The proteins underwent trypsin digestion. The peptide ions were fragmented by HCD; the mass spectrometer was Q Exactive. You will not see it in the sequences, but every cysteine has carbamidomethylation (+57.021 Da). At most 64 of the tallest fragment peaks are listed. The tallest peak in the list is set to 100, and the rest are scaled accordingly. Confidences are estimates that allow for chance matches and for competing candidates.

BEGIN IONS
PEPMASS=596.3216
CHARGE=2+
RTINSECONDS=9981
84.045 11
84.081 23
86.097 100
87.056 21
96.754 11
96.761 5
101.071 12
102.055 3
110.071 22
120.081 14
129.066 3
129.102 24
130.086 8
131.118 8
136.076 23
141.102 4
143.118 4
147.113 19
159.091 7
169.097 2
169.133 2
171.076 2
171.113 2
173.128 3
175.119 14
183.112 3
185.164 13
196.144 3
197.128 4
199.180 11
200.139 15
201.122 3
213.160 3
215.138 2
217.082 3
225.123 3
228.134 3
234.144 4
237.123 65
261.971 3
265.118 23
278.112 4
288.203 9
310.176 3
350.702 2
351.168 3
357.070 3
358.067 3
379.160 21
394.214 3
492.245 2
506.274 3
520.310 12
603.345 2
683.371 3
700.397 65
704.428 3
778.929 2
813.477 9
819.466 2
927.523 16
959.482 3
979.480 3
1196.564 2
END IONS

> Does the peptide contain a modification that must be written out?
No, there is none to report.

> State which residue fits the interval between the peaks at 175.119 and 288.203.
The gap equals 113.084 and corresponds to leucine or isoleucine (L/I), which has a residue mass of 113.084.

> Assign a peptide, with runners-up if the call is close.
TYNLPVSEIR
Confidence: firm

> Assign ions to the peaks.
ion	m/z
L/I immonium	86.097
a2	237.123
y6	700.397
Y immonium	136.076
b2	265.118
b3	379.160
N immonium	87.056
y8	927.523
internal NL-CO	200.139
y1	175.119
E-H2O immonium	84.045
y2	288.203
y7	813.477
internal YN	278.112
internal PV	197.128
internal SE	217.082
internal NL	228.134
y6-NH3	683.371
E immonium	102.055
a3	351.168
y5	603.345
y6²⁺	350.702
b4	492.245
internal PV-CO	169.133